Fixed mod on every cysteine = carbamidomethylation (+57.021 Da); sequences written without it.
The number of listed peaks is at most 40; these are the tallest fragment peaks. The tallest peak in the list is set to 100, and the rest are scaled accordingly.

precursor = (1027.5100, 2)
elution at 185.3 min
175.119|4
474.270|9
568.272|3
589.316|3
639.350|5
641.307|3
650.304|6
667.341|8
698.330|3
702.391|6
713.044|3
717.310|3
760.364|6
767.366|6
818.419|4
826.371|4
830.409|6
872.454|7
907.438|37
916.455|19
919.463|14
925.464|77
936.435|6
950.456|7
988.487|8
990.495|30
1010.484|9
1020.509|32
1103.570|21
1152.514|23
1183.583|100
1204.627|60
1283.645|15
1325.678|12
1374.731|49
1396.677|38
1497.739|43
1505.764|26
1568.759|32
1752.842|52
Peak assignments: 1183.583 = y10, 925.464 = y17²⁺, 1752.842 = y16, 1497.739 = y13, 1396.677 = y12, 907.438 = y8, 1568.759 = y14, 1020.509 = y9, 916.455 = y17-H2O²⁺, 474.270 = y4, 760.364 = y7, 175.119 = y1, 568.272 = int. PPSATN
Plausible peptides:
1. FGPPSATNVYLFNGDIADR | confident, 99%
Modified residues: none | Chemical formula: C93H136N24O29 | Matched intensity: 57% | Bond coverage: 11 of 18 | Species: Toxoplasma gondii | Observed mass: 2053.005 Da | Order not shown by the fragments: F1-G2, P4-S5, N8-V9, N13-D15, I16-D18

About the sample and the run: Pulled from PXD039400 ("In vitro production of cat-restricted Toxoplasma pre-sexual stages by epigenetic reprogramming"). The study covers Homo sapiens and Toxoplasma gondii RH. The sample: strain: RH AP2XII-1 mAID / AP2XI-2 mAID; material: infected human foreskin fibroblast cells; genotype: AP2XII-1 and AP2XI-2 conditional double knockdown (auxin-inducible degron); treatment: indole-3-acetic acid (AP2 depletion); time: 48 h; medium: DMEM with 10% fetal bovine serum. Peptides were produced with trypsin as the protease. The instrument used was Q Exactive HF.